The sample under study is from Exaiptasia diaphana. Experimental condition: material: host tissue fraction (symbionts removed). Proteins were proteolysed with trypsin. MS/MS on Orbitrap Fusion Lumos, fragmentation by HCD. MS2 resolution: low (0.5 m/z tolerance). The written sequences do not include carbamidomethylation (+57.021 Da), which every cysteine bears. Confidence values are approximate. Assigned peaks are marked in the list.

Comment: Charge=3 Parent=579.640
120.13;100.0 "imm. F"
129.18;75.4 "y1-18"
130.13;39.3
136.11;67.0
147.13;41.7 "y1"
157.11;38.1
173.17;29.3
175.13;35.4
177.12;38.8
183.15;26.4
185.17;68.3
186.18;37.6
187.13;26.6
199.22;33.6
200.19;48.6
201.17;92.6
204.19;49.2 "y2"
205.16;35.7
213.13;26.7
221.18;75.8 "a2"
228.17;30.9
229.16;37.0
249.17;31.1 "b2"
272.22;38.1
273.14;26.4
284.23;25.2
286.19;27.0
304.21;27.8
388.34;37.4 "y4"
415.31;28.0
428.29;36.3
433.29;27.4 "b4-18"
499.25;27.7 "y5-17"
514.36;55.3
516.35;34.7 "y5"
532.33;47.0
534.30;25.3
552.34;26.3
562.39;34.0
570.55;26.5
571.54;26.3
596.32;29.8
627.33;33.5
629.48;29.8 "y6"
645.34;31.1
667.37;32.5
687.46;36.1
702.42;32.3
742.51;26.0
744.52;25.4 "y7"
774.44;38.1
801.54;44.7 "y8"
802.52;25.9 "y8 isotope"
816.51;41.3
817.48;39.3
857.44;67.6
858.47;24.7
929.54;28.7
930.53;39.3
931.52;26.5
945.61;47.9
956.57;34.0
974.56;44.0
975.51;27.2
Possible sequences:
1. TFTTVVADTGDIQAIGK [99%]
Modifications: none
Chemical formula: C76H125N19O27
Calculated mass: 1735.8992 Da
Backbone bonds with an ion: 8 of 16
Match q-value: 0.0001
Protein: Transaldolase (A0A913XTA4)
Protein's organism: Exaiptasia diaphana
Measured neutral mass: 1735.898 Da
Stretches of unproven order: T1-F2, T3-T9, A14-I15